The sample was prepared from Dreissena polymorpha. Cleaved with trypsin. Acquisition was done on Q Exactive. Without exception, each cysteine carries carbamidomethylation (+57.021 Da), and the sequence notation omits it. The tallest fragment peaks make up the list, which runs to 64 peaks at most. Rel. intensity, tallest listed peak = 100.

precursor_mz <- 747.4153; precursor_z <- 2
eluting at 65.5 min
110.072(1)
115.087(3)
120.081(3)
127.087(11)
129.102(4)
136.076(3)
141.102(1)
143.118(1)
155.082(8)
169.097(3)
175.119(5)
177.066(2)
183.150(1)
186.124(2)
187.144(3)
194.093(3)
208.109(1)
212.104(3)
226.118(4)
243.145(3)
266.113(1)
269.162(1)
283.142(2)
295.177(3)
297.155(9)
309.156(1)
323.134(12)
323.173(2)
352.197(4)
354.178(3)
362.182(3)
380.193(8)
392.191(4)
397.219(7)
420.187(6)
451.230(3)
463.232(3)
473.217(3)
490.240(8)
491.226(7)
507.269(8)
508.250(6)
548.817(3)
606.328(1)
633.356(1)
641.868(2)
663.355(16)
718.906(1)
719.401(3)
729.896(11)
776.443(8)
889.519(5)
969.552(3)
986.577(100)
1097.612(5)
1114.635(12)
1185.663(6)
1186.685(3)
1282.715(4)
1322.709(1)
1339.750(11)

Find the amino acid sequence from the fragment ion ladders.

A neutral mass of 1492.816 Da follows from the precursor at m/z 747.4153 with charge 2+.

With water plus a proton (19.018) as the starting point, the y ladder from the C-terminus reads:
y1 175.119: +156.101 = R
y 507.269: +332.150 = an unread stretch
y 606.328: +99.059 = V
y 663.355: +57.027 = G
y 776.443: +113.088 = L/I
y 889.519: +113.076 = L/I
y 986.577: +97.058 = P
y 1114.635: +128.058 = Q
y 1185.663: +71.028 = A
y 1282.715: +97.052 = P
y 1339.750: +57.035 = G
Gap between the last y ion and the whole peptide (MH+): 154.07 = possibly G + P

Start at 1.007 (a proton) and follow the b series from the N-terminus:
b2 155.082: +154.075 = possibly G + P
b3 212.104: +57.022 = G
b4 309.156: +97.052 = P
b5 380.193: +71.037 = A
b6 508.250: +128.057 = Q

Together the steps give [gap 154.075]GPAQPLLGV[gap 332.150]R, with each open stretch written as its mass. L = Leu or Ile.

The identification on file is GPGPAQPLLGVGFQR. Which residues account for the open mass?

154.075 = GP (calculated 154.074)
332.150 = GFQ (calculated 332.148)
Total: 1492.815 Da calculated, 1492.816 Da from the precursor.

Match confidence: high
Annotation: immonium F = 120.081, a(2) = 127.087, int(PA-28) = 141.102, b(2) = 155.082, int(PA) = 169.097, y(1) = 175.119, b(3)-18 = 194.093, b(3) = 212.104, int(QP) = 226.118, int(PAQ) = 297.155, b(4) = 309.156, int(PGPA) = 323.173, a(5) = 352.197, int(GPAQ) = 354.178, b(5)-18 = 362.182, b(5) = 380.193, int(PGPAQ) = 451.230, b(6)-18 = 490.240, b(6)-17 = 491.226, y(4) = 507.269, b(6) = 508.250, y(5) = 606.328, y(12)-17^2+ = 633.356, y(12)^2+ = 641.868, y(6) = 663.355, y(14)^2+ = 718.906, y(7) = 776.443, y(8) = 889.519, b(11)-18 = 969.552, y(9) = 986.577, y(10)-17 = 1097.612, y(10) = 1114.635, y(11) = 1185.663, y(12) = 1282.715, y(13)-17 = 1322.709, y(13) = 1339.750